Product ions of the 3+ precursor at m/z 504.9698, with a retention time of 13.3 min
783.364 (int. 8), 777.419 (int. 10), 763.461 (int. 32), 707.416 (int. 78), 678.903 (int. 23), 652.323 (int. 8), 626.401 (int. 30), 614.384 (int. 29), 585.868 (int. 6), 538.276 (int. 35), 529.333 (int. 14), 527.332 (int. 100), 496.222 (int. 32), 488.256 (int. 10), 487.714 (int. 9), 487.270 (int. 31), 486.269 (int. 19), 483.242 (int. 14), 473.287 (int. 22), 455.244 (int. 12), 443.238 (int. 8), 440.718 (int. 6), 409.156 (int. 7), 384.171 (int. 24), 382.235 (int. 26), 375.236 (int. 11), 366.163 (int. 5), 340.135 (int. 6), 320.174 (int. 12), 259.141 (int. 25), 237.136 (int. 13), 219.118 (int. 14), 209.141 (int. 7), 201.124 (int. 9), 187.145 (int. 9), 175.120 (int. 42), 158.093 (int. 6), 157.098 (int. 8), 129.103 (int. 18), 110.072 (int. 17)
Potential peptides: {"VGEGIVLGRETVKR": 0.90}
Mods: none | Monoisotopic mass: 1511.8784 Da | Bond coverage: 6 of 13 | Species: Acididesulfobacillus acetoxydans | Order not shown by the fragments: V6-K13
Peak labels:
| m/z | ion |
|---|---|
| 175.120 | y1 |
| 529.333 | y9(2+) |
| 585.868 | y10(2+) |
| 614.384 | y11(2+) |
| 678.903 | y12(2+) |
| 707.416 | y13(2+) |
| 157.098 | b2 |
| 158.093 | y1-17 |
| 129.103 | a2 |
| 486.269 | internal-RETV |
Likely interfering peptide: M(+15.99)VHVPVVGR/2 at m/z 505.29, with b3 384.171, b4 483.242, y5 527.332, y6 626.401, y7 763.461

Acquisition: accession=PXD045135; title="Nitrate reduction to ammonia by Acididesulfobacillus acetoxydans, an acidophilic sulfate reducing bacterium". The specimen is from Acididesulfobacillus acetoxydans. Conditions of this sample: strain: DSM 29876; material: cells; medium: anoxic basal medium with glycerol and yeast extract; time: mid-exponential phase; treatment: sulfate as electron acceptor (20 mM sulfate). Protease for the digest: trypsin. MS instrument: Orbitrap Exploris 480 | fragmentation: HCD.